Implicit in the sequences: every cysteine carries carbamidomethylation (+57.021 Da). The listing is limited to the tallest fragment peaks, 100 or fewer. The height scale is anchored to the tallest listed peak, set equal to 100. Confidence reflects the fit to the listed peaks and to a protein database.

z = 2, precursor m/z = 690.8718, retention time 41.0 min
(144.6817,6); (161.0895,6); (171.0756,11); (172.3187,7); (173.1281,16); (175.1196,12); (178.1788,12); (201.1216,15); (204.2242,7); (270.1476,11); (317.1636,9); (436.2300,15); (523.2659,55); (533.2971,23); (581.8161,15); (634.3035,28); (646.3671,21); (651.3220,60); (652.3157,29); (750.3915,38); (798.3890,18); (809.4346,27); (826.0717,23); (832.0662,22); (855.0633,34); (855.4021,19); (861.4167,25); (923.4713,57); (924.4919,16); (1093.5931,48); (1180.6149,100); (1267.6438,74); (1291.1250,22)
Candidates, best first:
1. ISSGLNYLTTSPK: very strong
Modifications: none | Formula: C61H101N15O21 | Calculated mass: 1379.7296 Da | Precursor error: -0.4 ppm | Intensity explained: 46% | Bond coverage: 7 of 12 | Neutral mass: 1379.729 Da | Stretches of unproven order: G4-L5, T9-K13
Annotated peaks: a2 (173.1281), b2 (201.1216), b3-H2O (270.1476), y5 (533.2971), y11-H2O²⁺ (581.8161), y6 (646.3671), y7 (809.4346), y8 (923.4713), y10 (1093.5931), y11 (1180.6149), y12 (1267.6438)

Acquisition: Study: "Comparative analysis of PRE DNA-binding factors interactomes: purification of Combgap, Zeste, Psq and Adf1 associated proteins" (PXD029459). Origin (species): Drosophila melanogaster. Experimental condition: strain: S2 cells; material: nuclear extract; extract: immunoprecipitation eluate. The sample was digested using trypsin. Acquisition was done on Orbitrap Fusion Lumos.